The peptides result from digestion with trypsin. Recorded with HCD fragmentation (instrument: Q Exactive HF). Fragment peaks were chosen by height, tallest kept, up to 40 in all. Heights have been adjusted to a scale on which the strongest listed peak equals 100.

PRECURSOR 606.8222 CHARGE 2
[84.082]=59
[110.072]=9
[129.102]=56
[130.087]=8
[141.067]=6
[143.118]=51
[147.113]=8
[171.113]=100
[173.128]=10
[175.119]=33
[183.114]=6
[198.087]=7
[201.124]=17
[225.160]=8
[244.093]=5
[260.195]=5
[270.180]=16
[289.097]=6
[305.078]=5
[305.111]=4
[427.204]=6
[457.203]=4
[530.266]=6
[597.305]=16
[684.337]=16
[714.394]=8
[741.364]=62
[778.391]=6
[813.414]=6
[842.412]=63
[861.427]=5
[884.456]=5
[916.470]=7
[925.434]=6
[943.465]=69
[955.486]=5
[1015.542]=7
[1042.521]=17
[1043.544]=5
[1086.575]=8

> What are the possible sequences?
VAVTTGSGLHDR
Confidence in the match: near certain, 99%

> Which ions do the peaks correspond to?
{"171.113": "b2", "943.465": "y9", "842.412": "y8", "741.364": "y7", "143.118": "a2", "175.119": "y1", "1042.521": "y10", "201.124": "VT internal", "684.337": "y6", "597.305": "y5", "270.180": "b3", "173.128": "VT-CO internal", "110.072": "imm. H", "427.204": "y3", "925.434": "y9-H2O", "183.114": "VT-H2O internal"}

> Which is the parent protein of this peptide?
D-isomer specific 2-hydroxyacid dehydrogenase NAD-binding domain-containing protein (SMACR_09303, A0A8S8ZUD4), residues 113 to 124.

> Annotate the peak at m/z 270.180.
Peak at m/z 270.180, assigned b3: the first 3 residues (VAV), charge 1+.

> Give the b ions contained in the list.
b2 and b3.